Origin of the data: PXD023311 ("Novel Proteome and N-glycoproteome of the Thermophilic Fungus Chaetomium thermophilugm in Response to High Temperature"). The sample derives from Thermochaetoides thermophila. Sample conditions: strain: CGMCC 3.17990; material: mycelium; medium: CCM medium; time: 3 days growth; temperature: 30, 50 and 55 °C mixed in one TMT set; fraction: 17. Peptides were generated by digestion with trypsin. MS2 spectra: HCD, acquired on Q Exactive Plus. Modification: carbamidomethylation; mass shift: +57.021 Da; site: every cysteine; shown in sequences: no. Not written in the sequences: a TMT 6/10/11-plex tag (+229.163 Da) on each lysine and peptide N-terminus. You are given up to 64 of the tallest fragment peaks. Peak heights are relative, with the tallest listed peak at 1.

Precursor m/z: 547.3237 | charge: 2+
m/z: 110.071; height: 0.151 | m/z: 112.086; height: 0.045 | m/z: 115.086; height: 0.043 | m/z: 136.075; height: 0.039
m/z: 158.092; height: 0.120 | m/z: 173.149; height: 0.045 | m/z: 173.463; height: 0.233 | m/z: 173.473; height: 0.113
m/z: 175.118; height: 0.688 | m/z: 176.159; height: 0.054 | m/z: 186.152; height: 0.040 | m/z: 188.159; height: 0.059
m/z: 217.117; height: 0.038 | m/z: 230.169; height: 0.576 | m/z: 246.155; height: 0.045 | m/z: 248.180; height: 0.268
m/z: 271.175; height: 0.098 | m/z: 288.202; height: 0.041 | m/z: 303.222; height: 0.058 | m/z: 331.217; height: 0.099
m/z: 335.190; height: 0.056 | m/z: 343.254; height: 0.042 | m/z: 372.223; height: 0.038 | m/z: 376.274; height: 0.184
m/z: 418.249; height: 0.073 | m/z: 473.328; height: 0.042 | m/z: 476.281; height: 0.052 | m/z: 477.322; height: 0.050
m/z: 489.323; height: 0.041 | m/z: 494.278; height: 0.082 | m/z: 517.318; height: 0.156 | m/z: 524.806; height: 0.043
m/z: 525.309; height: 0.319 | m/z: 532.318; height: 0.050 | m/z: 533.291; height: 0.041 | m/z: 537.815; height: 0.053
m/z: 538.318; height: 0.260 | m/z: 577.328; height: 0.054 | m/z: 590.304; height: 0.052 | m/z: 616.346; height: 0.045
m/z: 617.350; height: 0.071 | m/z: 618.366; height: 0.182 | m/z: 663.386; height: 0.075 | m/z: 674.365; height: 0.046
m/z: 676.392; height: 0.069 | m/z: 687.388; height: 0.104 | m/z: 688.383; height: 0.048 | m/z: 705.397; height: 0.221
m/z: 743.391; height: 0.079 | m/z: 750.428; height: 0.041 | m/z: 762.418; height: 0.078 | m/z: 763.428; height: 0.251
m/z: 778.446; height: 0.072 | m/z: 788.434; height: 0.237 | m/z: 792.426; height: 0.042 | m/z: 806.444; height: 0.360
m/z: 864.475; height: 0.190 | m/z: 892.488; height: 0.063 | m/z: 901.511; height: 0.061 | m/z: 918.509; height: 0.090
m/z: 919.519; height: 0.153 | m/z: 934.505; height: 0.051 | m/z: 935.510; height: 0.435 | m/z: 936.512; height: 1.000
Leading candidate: VTSTSTLR 60%; else TVSTSTLR 30%
Two adjacent residues could be the other way round.
Fragment ions (first sequence):
- y1, 175.118
- y2, 288.202
- y4, 476.281
- y5, 577.328
- b3, 517.318
- b4, 618.366
- b5, 705.397
- b6, 806.444
- b7, 919.519
- y1-NH3, 158.092
- y2-NH3, 271.175
- y3-NH3, 372.223
- b5-H2O, 687.388
- b6-H2O, 788.434
- b7-H2O, 901.511
- a3, 489.323
- a6, 778.446
- p-H2O^2, 538.318
- imm(R-NH3), 112.086
- intact tag, 230.169